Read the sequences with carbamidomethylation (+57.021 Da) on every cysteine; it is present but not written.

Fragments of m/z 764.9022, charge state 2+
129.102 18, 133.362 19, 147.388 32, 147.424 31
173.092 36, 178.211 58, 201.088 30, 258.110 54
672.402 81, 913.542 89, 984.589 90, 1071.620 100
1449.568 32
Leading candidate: AEQESALQAQVQVK (high)
Monoisotopic mass: 1527.7893 Da; Matched intensity: 74%; Bonds covered: 5 of 13; Stretches of unproven order: A1-E2, Q3-E4, L7-Q8, A9-K14
What each peak is: 672.402 y6 | 913.542 y8 +LQ | 984.589 y9 +A | 1071.620 y10 +S | 201.088 b2 +AE | 129.102 y1-H2O | 173.092 a2 | 258.110 internal EQ

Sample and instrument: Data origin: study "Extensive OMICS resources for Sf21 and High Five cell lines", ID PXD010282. Species listed for the study: Spodoptera frugiperda and Trichoplusia ni. Recorded for this sample: strain: High Five; material: cells; extract: tryptic peptides, high pH reversed-phase prefractionated; method: MaxQuant Andromeda peak list, HCD FTMS. The protein sample was treated with trypsin for digestion. The software merged each recognised isotope cluster into one peak at charge 1.